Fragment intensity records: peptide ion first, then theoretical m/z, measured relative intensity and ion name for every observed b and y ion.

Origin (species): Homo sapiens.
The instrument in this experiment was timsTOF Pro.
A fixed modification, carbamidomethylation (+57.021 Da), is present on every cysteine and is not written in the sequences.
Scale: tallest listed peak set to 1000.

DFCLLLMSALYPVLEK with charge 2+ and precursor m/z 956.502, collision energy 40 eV
389.239 | 786 y3 / 423.133 | 786 b3 / 536.217 | 817 b4 / 585.361 | 1000 y5
649.301 | 833 b5 / 748.424 | 548 y6 / 762.385 | 619 b6 / 861.508 | 468 y7
893.426 | 508 b7 / 932.545 | 238 y8 / 1019.577 | 548 y9 / 1150.618 | 738 y10
1164.579 | 595 b10

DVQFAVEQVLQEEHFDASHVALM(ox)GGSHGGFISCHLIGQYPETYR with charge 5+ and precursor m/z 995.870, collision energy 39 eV
215.103 | 736 b2 / 343.161 | 777 b3 / 490.230 | 1000 b4 / 561.267 | 829 b5
660.335 | 518 b6 / 665.325 | 456 y5 / 789.378 | 140 b7 / 999.481 | 114 y17++
1013.469 | 104 y8 / 1105.511 | 575 b19++ / 1126.553 | 135 y9 / 1155.045 | 575 b20++
1190.564 | 560 b21++ / 1239.637 | 430 y10

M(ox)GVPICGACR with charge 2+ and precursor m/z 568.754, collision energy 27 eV
304.133 | 535 b3 / 623.239 | 860 y5 / 736.323 | 426 y6 / 833.376 | 1000 y7
932.444 | 488 y8

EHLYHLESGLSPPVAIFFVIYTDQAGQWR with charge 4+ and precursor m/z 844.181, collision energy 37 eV
361.198 | 1000 y2 / 546.278 | 412 y4 / 590.293 | 454 b10++ / 617.315 | 255 y5
619.302 | 310 y10++ / 633.809 | 130 b11++ / 680.315 | 250 b5 / 682.336 | 810 b12++
745.374 | 296 y6 / 780.396 | 435 b14++ / 793.399 | 287 b6 / 815.904 | 42 y13++
815.915 | 597 b15++ / 860.401 | 139 y7 / 872.446 | 551 y14++ / 872.457 | 384 b16++
945.991 | 301 b17++ / 961.449 | 60 y8 / 1006.025 | 556 y17++ / 1019.525 | 593 b18++
1054.552 | 222 y18++ / 1124.512 | 380 y9 / 1179.579 | 370 b10 / 1237.596 | 97 y10
1266.611 | 51 b11

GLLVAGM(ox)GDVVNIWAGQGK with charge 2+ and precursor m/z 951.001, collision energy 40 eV
284.197 | 1000 b3 / 383.265 | 516 b4 / 389.214 | 869 y4 / 454.302 | 503 b5
460.251 | 464 y5 / 646.331 | 301 y6 / 759.415 | 490 y7 / 830.408 | 542 b9
873.458 | 268 y8 / 929.476 | 569 b10 / 1028.545 | 882 b11 / 1142.587 | 418 b12
1243.643 | 627 y12 / 1255.672 | 451 b13 / 1447.700 | 379 y14

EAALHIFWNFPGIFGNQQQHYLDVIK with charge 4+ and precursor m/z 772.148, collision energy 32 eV
359.265 | 609 y3 / 444.253 | 242 y7++ / 474.292 | 306 y4 / 484.753 | 645 b8++
522.267 | 581 b5 / 541.775 | 319 b9++ / 587.376 | 278 y5 / 615.309 | 464 b10++
635.351 | 290 b6 / 636.341 | 375 y10++ / 663.835 | 754 b11++ / 692.346 | 512 b12++
693.362 | 746 y11++ / 721.873 | 504 y12++ / 750.440 | 294 y6 / 782.420 | 266 b7
795.407 | 464 y13++ / 851.949 | 331 y14++ / 880.460 | 331 y15++ / 887.499 | 141 y7
928.986 | 1000 y16++ / 968.499 | 250 b8 / 1002.521 | 161 y17++ / 1015.557 | 234 y8
1059.542 | 246 y18++ / 1082.542 | 298 b9 / 1152.582 | 234 y19++ / 1229.610 | 85 b10

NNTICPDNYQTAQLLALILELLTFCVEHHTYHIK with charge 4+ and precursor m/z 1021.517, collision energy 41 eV
330.141 | 483 b3 / 443.225 | 698 b4 / 603.255 | 322 b5 / 661.367 | 665 y5
786.375 | 1000 y12++ / 963.980 | 705 y15++ / 1020.522 | 550 y16++ / 1169.125 | 517 y19++
1220.500 | 289 b10 / 1381.757 | 315 y23++ / 1392.585 | 248 b12 / 1520.643 | 262 b13

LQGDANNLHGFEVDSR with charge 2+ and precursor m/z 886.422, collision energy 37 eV
262.151 | 1000 y2 / 476.246 | 906 y4 / 605.289 | 651 y5 / 809.379 | 358 y7
826.405 | 557 b8 / 946.438 | 490 y8 / 963.464 | 566 b9 / 1059.522 | 585 y9

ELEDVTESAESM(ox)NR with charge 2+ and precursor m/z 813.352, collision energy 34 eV
243.134 | 726 b2 / 436.197 | 527 y3 / 487.203 | 1000 b4 / 523.229 | 425 y4
586.272 | 870 b5 / 723.309 | 493 y6 / 810.341 | 897 y7 / 816.362 | 212 b7
939.384 | 411 y8 / 1040.431 | 336 y9

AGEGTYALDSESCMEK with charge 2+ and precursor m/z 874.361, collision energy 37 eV
258.108 | 1000 b3 / 407.196 | 398 y3 / 416.178 | 665 b5 / 567.227 | 500 y4
579.241 | 330 b6 / 650.278 | 227 b7 / 654.259 | 744 y5 / 763.362 | 676 b8
783.301 | 591 y6 / 870.333 | 278 y7 / 878.389 | 483 b9 / 985.360 | 403 y8
1094.464 | 267 b11 / 1098.444 | 307 y9 / 1169.481 | 324 y10 / 1181.496 | 341 b12
1332.545 | 409 y11

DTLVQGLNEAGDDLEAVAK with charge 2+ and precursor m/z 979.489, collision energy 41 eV
218.150 | 209 y2 / 317.218 | 538 y3 / 330.166 | 272 b3 / 388.255 | 380 y4
429.234 | 1000 b4 / 517.298 | 282 y5 / 557.293 | 247 b5 / 614.314 | 177 b6
630.382 | 196 y6 / 727.398 | 421 b7 / 745.409 | 335 y7 / 841.441 | 70 b8
860.436 | 282 y8 / 917.457 | 57 y9 / 970.484 | 304 b9 / 988.495 | 339 y10
1041.521 | 158 b10 / 1098.543 | 225 b11 / 1117.537 | 247 y11 / 1213.570 | 32 b12
1231.580 | 370 y12 / 1344.664 | 136 y13 / 1401.686 | 269 y14 / 1529.744 | 199 y15
1628.813 | 38 y16

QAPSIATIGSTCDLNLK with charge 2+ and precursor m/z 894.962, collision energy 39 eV
260.197 | 721 y2 / 374.240 | 381 y3 / 384.188 | 254 b4 / 487.324 | 442 y4
497.272 | 741 b5 / 568.309 | 1000 b6 / 602.351 | 538 y5 / 669.357 | 335 b7
762.381 | 381 y6 / 782.441 | 543 b8 / 839.462 | 269 b9 / 863.429 | 680 y7
926.494 | 365 b10 / 950.461 | 355 y8 / 1007.483 | 563 y9 / 1027.542 | 107 b11
1120.567 | 858 y10 / 1187.573 | 401 b12 / 1221.614 | 122 y11 / 1292.651 | 777 y12
1405.736 | 91 y13